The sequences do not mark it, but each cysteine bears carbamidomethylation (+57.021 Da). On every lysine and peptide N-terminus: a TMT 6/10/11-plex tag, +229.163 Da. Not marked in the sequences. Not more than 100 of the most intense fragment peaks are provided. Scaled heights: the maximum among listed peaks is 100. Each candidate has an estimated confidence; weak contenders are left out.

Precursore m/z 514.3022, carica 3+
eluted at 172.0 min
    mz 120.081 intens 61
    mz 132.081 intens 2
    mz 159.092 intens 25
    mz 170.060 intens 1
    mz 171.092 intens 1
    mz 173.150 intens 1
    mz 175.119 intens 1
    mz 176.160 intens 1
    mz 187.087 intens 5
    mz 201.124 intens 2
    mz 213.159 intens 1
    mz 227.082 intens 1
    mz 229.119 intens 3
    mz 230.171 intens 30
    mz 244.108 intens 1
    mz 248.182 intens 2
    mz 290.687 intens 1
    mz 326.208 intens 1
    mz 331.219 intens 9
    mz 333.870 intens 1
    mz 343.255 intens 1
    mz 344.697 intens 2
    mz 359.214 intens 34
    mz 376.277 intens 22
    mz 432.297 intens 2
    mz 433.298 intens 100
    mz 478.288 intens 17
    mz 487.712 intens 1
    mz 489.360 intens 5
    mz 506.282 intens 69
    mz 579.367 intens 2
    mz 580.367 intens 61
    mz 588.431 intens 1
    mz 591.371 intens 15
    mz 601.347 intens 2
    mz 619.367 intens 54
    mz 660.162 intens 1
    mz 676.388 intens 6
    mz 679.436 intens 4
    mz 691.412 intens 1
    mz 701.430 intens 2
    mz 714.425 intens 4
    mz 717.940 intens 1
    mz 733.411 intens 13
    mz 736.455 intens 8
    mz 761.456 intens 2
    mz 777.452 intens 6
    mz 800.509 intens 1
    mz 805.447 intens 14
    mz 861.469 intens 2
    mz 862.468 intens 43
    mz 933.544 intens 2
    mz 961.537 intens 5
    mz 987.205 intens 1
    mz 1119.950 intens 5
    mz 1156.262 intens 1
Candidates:
1. EFIWGVFGK [99%]
Molecular formula: C71[13C]8H115N13[15N]2O16 | Theoretical neutral mass: 1539.8855 Da | Precursor error: -0.5 ppm | Matched intensity: 88% | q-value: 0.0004 | Protein: Protein kinase C eta type (PRKCH, P24723) | Position in protein: 190-198 | Species: Homo sapiens | Neutral mass: 1539.885 Da | Order not shown by the fragments: none
Fragment ions:
433.298: y2
506.282: b2
120.081: immonium F
580.367: y3
619.367: b3
862.468: b5
359.214: b1
230.171: cleaved tag
159.092: immonium W
376.277: y1
478.288: a2
591.371: a3
805.447: b4
331.219: a1
736.455: y5
777.452: a4
961.537: b6
679.436: y4
933.544: a6
290.687: y3^2+
244.108: int. WG

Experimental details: Source organism: Homo sapiens. The sample: material: lung tissue; clinical group: never-smoker lung adenocarcinoma without EGFR or ALK alteration; extract: tryptic peptides, high-pH reversed-phase fraction, global proteome; fraction: 5. Digest: trypsin. Precursors were fragmented using HCD; instrument: Q Exactive.